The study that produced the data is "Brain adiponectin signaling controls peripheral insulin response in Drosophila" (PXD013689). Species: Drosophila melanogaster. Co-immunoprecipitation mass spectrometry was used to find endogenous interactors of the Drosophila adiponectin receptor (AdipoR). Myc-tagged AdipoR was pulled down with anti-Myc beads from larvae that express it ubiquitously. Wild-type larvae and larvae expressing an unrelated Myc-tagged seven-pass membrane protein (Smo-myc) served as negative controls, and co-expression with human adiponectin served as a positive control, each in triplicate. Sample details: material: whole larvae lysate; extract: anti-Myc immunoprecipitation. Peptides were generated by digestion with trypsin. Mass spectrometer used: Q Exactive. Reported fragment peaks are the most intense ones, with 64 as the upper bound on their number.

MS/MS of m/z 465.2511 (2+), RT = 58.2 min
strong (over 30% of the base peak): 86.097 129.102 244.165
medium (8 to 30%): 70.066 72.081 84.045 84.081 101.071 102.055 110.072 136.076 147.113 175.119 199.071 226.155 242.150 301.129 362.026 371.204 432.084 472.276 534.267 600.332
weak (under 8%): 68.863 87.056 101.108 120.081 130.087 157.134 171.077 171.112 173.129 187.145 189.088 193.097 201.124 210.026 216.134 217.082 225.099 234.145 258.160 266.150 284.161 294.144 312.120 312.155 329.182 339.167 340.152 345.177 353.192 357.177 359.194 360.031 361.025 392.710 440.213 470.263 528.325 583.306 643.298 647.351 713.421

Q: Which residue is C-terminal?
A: K = lysine.

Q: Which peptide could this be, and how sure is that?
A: ESIQLDPK
Confidence in the match: 99%

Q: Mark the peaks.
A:
* 70.066 = P immonium
* 84.045 = E-18 immonium
* 84.081 = K-17 immonium
* 86.097 = L/I immonium
* 101.071 = Q immonium
* 101.108 = K immonium
* 102.055 = a1
* 129.102 = y1-18
* 130.087 = y1-17
* 147.113 = y1
* 173.129 = SI-28 internal
* 189.088 = a2
* 199.071 = b2-18
* 201.124 = SI internal
* 217.082 = b2
* 226.155 = y2-18
* 242.150 = IQ internal
* 244.165 = y2
* 312.155 = b3-18
* 329.182 = SIQ internal
* 357.177 = QLD internal
* 359.194 = y3
* 440.213 = b4-18
* 470.263 = IQLD internal
* 472.276 = y4
* 583.306 = y5-17
* 600.332 = y5
* 713.421 = y6

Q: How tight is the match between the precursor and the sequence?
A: The calculated m/z equals 465.2506; accordingly, the error equals +1.2 ppm.